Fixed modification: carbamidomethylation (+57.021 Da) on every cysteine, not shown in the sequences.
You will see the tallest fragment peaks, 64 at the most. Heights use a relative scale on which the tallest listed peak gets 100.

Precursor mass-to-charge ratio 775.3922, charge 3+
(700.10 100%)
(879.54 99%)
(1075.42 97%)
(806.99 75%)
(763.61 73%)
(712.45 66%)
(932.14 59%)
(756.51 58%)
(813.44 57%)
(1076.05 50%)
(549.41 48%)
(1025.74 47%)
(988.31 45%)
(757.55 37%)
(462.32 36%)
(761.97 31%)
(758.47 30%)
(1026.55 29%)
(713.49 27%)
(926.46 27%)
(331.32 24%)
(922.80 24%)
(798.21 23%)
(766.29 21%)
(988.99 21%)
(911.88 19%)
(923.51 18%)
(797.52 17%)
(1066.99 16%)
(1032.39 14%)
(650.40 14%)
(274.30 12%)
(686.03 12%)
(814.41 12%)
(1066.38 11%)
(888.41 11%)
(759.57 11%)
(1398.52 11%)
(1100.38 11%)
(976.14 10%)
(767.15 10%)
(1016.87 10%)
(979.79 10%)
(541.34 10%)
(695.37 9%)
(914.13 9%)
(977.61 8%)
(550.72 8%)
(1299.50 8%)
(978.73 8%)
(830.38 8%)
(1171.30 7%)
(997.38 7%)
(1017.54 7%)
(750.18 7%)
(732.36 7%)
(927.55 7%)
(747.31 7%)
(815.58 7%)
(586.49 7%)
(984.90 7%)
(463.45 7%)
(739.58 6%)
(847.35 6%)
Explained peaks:
* 274.30 = y2
* 331.32 = y3
* 462.32 = y4
* 463.45 = y4 isotope
* 549.41 = y5
* 650.40 = b11^2+
* 695.37 = y6-17 or b6-18
* 700.10 = b12^2+
* 712.45 = y6
* 756.51 = b13^2+
* 797.52 = y14-18^2+
* 798.21 = b14-18^2+ or y14-17^2+
* 813.44 = y7
* 814.41 = y7 isotope
* 879.54 = b15-18^2+
* 888.41 = b15^2+
* 926.46 = y8
* 927.55 = y8 isotope
* 932.14 = b16^2+
* 976.14 = y17-18^2+
* 984.90 = y17^2+
* 1025.74 = y9
* 1026.55 = y9 isotope
* 1075.42 = b19^2+
Proposed peptides:
#1 ELLEEVCQVAQVLTYSMGVR: secure, 99%
PTMs: only the fixed ones; Elemental formula: C100H166N26O33S2; Precursor error: -0.2 ppm; Share of listed intensity explained: 55%; Bonds covered: 10 of 19; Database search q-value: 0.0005; Organism: Saccharomyces cerevisiae; Measured neutral mass: 2323.155 Da

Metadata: The sample under study is from Saccharomyces cerevisiae. enzyme=trypsin. Analysis was carried out on LTQ Orbitrap. Fragment tolerance: 0.5 m/z.